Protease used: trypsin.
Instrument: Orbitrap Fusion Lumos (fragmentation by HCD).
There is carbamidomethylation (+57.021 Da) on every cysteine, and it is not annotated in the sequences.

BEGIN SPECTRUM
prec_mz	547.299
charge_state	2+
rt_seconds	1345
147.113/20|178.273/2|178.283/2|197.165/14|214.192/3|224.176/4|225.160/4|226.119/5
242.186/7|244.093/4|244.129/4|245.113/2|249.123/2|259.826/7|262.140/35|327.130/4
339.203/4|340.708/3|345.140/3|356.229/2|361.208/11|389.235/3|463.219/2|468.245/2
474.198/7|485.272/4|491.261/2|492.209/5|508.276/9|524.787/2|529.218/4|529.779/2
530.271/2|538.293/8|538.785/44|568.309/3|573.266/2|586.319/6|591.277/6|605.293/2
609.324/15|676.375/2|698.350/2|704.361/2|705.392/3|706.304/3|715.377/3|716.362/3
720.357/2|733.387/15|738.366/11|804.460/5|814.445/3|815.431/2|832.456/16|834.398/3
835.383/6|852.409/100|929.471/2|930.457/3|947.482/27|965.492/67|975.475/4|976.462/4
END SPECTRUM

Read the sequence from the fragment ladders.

Precursor m/z = 547.299, charge = 2+, neutral mass = 1092.583 Da.

y series, read from the C-terminus, beginning at water plus a proton (19.018):
y1 147.113: +128.095 = K
y2 262.140: +115.027 = D
y3 361.208: +99.068 = V
y4 508.276: +147.068 = F
y5 609.324: +101.048 = T
y6 738.366: +129.042 = E
y7 852.409: +114.043 = N
y8 965.492: +113.083 = L/I
Step from the final y ion to the whole peptide (MH+): 128.10 = K

Here is the b series, read from the N-terminus and starting from a proton (1.007):
b2 242.186: +241.179 = a gap that may be K + L/I (this step gives no order)
b3 356.229: +114.043 = N
b4 485.272: +129.043 = E
b5 586.319: +101.047 = T
b6 733.387: +147.068 = F
b7 832.456: +99.069 = V
b8 947.482: +115.026 = D
Remaining mass between the last b ion and MH+ - H2O: 128.10 = K

The peptide that matches is KINETFVDK, with a calculated mass of 1092.582 Da. Telling L from I takes more than these masses.

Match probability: 99%
Assigned peaks: 147.113 y1, 262.140 y2, 361.208 y3, 508.276 y4, 609.324 y5, 738.366 y6, 852.409 y7, 965.492 y8, 242.186 b2, 356.229 b3, 485.272 b4, 586.319 b5, 733.387 b6, 832.456 b7, 947.482 b8, 244.129 y2-H2O, 245.113 y2-NH3, 720.357 y6-H2O, 834.398 y7-H2O, 835.383 y7-NH3, 224.176 b2-H2O, 225.160 b2-NH3, 339.203 b3-NH3, 468.245 b4-NH3, 568.309 b5-H2O, 715.377 b6-H2O, 716.362 b6-NH3, 814.445 b7-H2O, 815.431 b7-NH3, 929.471 b8-H2O, 930.457 b8-NH3, 214.192 a2, 705.392 a6, 804.460 a7, 538.293 parent-H2O^2, 538.785 parent-NH3^2, 244.093 NE internal, 249.123 TF internal, 327.130 NET-H2O internal, 345.140 NET internal, 463.219 TFVD internal, 492.209 NETF internal